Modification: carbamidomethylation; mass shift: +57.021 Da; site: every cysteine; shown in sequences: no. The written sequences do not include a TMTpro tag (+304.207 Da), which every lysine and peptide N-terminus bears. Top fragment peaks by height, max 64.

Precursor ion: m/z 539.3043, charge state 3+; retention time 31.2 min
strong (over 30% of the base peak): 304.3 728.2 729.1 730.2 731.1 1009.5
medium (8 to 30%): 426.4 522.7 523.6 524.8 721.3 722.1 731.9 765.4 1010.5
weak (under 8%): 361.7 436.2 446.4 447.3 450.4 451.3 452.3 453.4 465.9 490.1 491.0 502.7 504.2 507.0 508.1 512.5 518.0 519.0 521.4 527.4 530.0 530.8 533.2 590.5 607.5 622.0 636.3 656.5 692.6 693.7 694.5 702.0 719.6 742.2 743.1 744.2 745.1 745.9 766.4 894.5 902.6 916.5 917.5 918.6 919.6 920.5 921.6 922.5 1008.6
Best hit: M(ox)LAEEDKR [very high]
Formula: C56[13C]14H120N14[15N]4O22S
Calculated monoisotopic mass: 1614.8896 Da
Error: +0.9 ppm
Share of listed intensity explained: 26%
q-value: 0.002
Source protein: Golgin subfamily A member 4 (GOLGA4, Q13439)
Observed mass: 1614.891 Da
Order taken from the database: M1-A3
Fragment assignments: y2 2+ = 304.3, b6 = 1009.5, y4 2+ = 426.4, b6 13C = 1010.5, b4 = 765.4, b7 2+ = 721.3, b5 = 894.5, y2 = 607.5, b3 = 636.3, b4 13C = 766.4

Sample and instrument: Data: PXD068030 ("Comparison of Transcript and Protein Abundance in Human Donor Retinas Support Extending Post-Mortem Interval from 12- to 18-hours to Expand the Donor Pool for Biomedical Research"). The sample analysed here came from Homo sapiens. Conditions of this sample: material: retina (macular punch inferior to fovea); mixed in multiplex: post-mortem interval 12 h and 18 h, 7 donors; fraction: high pH fraction 22% acetonitrile. Proteolysis: trypsin. Setup: Orbitrap Eclipse, CID. Fragments were measured at unit resolution, so match them within 0.5 m/z.